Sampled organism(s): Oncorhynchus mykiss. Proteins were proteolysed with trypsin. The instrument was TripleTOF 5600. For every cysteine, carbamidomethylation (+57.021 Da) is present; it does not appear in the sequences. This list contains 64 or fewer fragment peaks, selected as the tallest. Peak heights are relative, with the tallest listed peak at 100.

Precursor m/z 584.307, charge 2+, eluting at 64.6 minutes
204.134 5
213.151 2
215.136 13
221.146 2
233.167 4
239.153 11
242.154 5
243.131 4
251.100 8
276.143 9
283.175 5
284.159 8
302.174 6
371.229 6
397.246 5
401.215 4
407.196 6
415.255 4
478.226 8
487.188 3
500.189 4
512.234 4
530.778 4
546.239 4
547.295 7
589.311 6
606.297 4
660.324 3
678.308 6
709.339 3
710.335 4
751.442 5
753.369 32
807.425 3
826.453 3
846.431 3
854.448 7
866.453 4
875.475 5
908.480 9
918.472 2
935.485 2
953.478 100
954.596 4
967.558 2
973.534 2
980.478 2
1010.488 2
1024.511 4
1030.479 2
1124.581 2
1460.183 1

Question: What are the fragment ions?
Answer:
y3 407.196
y4 478.226
y5 606.297
y6 753.369
y7 866.453
y8 953.478
b2 215.136
b3 302.174
b4 415.255
b3-H2O 284.159
b4-H2O 397.246

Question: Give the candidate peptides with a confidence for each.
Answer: TISLFQAMEK (confidence 99%)

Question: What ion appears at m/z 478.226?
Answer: m/z 478.226 = y4; the last 4 residues (AMEK), charge 1+.